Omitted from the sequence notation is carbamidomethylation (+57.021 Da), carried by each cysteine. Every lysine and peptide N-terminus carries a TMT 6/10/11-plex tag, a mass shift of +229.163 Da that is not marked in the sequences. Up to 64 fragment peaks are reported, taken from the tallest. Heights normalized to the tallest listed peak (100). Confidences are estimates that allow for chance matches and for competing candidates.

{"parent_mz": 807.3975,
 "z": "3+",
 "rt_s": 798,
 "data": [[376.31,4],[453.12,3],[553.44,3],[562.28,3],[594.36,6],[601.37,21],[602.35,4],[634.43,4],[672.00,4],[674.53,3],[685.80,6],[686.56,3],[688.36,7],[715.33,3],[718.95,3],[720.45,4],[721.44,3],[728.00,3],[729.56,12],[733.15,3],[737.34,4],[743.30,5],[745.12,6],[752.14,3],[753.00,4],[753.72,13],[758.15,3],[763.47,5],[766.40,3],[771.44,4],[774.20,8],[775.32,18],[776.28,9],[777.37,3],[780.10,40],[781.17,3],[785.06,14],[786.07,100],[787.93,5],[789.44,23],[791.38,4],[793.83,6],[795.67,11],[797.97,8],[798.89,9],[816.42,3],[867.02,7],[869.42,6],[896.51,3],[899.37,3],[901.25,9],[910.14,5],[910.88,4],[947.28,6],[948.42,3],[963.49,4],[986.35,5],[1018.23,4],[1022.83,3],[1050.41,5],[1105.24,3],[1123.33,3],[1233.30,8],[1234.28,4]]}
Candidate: TESSPSEASQHSM[+15.9949]QSPQK (99%)
Modifications: oxidation on M13
Monoisotopic mass: 2419.1691 Da
Precursor mass error: +0.6 ppm
Intensity explained: 23%
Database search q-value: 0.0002
Order taken from the database: T1-E7, S9-Q10, P16-Q17
Matched peaks:
* 376.31 = y1
* 601.37 = y3
* 688.36 = y4
* 816.42 = y5
* 963.49 = y6
* 1050.41 = y7
* 737.34 = y11^2
* 947.28 = b7
* 1018.23 = b8
* 1233.30 = b10
* 685.80 = b11^2
* 729.56 = b12^2
* 867.02 = b14^2
* 1022.83 = b17^2
* 901.25 = b15-18^2
* 602.35 = y3 M+1
* 948.42 = b7 M+1
* 1234.28 = b10 M+1

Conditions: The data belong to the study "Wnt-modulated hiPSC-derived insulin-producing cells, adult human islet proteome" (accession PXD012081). The specimen is from Homo sapiens. Recorded for this sample: run type: fraction series; material: hiPSC-derived pancreatic endocrine cells and adult pancreatic islets (mixed in TMT pool); extract: basic pH reversed-phase peptide fraction. Peptides were generated by digestion with trypsin. Tandem mass spectra were obtained on Orbitrap Fusion by means of CID fragmentation. Low-resolution MS/MS; allow 0.5 m/z on fragment masses.